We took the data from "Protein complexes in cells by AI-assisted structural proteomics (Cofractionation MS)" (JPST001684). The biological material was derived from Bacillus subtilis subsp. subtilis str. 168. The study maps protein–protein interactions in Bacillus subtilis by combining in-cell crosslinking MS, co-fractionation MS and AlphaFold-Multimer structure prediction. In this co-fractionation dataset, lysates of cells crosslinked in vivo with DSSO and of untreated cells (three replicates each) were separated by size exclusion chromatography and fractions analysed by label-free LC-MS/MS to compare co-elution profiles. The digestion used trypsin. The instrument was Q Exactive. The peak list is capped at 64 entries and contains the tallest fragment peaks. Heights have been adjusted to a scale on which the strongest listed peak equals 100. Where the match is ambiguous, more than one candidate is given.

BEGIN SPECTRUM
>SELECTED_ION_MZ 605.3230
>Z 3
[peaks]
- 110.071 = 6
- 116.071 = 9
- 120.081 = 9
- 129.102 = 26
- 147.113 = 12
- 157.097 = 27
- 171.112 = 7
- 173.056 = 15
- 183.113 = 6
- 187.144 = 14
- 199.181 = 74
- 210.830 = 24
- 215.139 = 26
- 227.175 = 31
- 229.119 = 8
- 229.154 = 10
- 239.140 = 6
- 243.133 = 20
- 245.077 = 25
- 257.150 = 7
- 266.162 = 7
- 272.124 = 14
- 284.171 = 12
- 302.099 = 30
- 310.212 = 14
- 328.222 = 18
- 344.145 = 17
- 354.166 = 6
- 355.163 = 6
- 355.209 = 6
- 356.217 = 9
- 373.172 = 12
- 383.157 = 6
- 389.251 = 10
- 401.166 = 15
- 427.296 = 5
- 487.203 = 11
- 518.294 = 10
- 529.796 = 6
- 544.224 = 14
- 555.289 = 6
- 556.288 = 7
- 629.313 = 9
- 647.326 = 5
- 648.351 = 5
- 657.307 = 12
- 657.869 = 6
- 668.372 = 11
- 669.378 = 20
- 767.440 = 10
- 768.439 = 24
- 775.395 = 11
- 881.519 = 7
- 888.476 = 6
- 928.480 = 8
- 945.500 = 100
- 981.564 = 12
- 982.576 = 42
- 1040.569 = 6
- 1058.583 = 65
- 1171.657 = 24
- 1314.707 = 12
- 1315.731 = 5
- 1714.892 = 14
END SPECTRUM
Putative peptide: no peptide assigned
Precursor neutral mass: 1812.947 Da